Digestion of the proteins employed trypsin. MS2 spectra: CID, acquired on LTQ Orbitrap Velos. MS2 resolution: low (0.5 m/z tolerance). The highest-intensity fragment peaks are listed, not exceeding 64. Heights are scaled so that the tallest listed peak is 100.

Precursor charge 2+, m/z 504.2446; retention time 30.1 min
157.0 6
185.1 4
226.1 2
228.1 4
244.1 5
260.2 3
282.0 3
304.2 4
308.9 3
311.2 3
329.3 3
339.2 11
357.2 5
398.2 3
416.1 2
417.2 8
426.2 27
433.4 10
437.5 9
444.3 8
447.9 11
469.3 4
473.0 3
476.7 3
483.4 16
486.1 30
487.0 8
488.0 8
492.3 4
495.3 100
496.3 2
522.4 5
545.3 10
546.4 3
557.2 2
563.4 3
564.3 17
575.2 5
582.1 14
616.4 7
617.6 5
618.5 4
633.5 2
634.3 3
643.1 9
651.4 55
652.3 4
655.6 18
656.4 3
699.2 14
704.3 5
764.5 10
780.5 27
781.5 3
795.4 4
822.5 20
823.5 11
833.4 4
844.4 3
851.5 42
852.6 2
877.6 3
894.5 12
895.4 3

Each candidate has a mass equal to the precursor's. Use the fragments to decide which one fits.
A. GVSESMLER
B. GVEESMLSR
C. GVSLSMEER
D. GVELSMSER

Final answer: C, GVSLSMEER. In terms of matched b and y ions, the counts are 9 for A, 5 for B, 14 for C and 9 for D.

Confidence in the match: 99%
Annotated peaks:
- parent-H2O++, 495.3
- y5, 651.4
- y7, 851.5
- y7++ or b5-H2O, 426.2
- y4, 564.3
- b4-H2O, 339.2
- y3, 433.4
- y6, 764.5
- b5, 444.3
- b4, 357.2
- b3, 244.1
- b8, 833.4
- y5 M+1, 652.3
- y2, 304.2
- a4, 329.3
- y5-NH3, 634.3
- y7 M+1, 852.6